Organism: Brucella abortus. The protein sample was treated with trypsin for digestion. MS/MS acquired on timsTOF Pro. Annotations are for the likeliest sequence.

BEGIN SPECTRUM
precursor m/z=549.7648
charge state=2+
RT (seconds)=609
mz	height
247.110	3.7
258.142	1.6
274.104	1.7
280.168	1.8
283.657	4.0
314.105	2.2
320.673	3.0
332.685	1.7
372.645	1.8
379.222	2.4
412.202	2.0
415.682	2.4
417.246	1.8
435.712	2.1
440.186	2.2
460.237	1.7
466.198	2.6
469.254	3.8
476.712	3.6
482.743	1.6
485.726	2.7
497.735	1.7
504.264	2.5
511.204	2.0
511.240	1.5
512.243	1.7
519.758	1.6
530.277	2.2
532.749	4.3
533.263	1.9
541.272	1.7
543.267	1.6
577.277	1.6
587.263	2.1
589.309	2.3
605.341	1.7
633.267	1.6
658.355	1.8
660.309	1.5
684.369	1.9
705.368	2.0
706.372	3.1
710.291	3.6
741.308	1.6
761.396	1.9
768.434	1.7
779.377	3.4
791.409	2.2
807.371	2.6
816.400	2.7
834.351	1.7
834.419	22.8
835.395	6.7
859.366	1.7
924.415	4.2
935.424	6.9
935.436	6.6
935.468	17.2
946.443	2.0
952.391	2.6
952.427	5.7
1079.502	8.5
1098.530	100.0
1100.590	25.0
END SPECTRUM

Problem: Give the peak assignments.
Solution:
b2-H2O	247.110
y2-H2O	258.142
b7 2+	476.712
y5	705.368
b5	710.291
y6-H2O	816.400
y6	834.419
y7	935.468
b7	952.427
p	1098.530

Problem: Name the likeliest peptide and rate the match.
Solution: YTEC[Carbamidomethyl]RLEK (almost certain)

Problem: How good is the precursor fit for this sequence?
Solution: Calculated m/z 549.7660 implies an error of -2.3 ppm.